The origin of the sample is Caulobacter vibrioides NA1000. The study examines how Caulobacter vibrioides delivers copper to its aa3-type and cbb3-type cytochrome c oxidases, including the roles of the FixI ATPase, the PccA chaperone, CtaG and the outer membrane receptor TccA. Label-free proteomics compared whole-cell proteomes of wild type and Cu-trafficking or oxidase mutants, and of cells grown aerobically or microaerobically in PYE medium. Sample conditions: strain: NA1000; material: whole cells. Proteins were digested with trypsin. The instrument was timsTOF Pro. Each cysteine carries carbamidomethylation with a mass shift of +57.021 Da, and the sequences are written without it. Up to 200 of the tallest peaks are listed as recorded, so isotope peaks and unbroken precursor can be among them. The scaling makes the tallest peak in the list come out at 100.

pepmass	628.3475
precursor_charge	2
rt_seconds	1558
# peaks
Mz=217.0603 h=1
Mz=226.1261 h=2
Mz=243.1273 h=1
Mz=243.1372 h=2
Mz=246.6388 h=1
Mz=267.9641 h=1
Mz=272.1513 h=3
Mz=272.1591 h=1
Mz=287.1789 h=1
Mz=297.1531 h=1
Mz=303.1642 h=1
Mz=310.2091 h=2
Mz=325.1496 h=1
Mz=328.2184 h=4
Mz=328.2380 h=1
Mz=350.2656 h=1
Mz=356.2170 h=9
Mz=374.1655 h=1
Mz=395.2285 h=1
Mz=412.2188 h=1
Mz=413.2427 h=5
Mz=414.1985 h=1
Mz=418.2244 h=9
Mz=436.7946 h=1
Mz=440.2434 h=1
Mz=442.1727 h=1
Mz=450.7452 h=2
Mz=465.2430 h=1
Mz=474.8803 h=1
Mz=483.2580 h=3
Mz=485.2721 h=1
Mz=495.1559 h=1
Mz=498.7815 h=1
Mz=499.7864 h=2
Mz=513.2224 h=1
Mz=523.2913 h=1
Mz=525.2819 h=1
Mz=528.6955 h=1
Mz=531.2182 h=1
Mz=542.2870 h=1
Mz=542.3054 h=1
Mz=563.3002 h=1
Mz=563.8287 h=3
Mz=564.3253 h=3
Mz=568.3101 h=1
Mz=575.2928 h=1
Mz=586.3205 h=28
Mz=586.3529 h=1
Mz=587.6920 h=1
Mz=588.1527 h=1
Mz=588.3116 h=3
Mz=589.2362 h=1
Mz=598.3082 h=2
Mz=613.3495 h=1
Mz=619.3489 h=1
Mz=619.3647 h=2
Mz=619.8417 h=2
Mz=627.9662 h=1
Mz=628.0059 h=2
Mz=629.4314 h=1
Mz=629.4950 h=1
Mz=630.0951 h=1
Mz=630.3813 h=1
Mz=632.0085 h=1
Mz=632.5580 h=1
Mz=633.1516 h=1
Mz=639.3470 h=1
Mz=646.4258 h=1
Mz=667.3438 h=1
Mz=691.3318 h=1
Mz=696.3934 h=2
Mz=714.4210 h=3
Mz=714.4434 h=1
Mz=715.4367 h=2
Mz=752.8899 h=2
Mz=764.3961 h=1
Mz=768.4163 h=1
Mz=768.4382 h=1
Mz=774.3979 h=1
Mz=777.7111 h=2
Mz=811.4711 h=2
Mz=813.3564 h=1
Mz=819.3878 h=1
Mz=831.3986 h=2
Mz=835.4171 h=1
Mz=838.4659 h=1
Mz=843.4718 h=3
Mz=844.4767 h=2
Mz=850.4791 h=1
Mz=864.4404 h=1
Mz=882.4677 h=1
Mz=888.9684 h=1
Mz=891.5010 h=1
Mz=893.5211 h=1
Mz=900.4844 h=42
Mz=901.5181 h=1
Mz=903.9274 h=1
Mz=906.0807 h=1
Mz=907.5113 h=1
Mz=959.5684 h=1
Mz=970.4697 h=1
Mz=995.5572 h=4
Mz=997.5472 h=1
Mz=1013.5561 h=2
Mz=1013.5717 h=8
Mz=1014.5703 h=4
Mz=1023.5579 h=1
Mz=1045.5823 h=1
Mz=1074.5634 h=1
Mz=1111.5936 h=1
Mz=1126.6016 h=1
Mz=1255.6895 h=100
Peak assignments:
243.1372 → b2
303.1642 → y3-H2O
328.2184 → a3
356.2170 → b3
395.2285 → b4-H2O
412.2188 → internal-GEKP
413.2427 → b4
418.2244 → y4
450.7452 → y9^2
498.7815 → y10-NH3^2
542.2870 → b5
563.8287 → y11^2
564.3253 → y11^2 M+1
568.3101 → y6-H2O
586.3205 → y6
619.3489 → precursor-H2O^2
619.8417 → precursor-NH3^2
696.3934 → y7-H2O
714.4210 → y7
838.4659 → b8
843.4718 → y8
844.4767 → y8 M+1
882.4677 → y9-H2O
900.4844 → y9
995.5572 → y10-H2O
1013.5561 → y10
1255.6895 → precursor
Peptide matches:
#1 [+42.0106]-SLIGEKPAPSSK	99%
Mods: acetylation on the N-terminus; Formula: C55H94N14O19; Theoretical neutral mass: 1254.6820 Da; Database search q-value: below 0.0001; From protein: Thioredoxin (CCNA_00109, A0A0H3C5Z7); Position in protein: 2-13; Residues the ladder does not order: P7-A8, P9-K12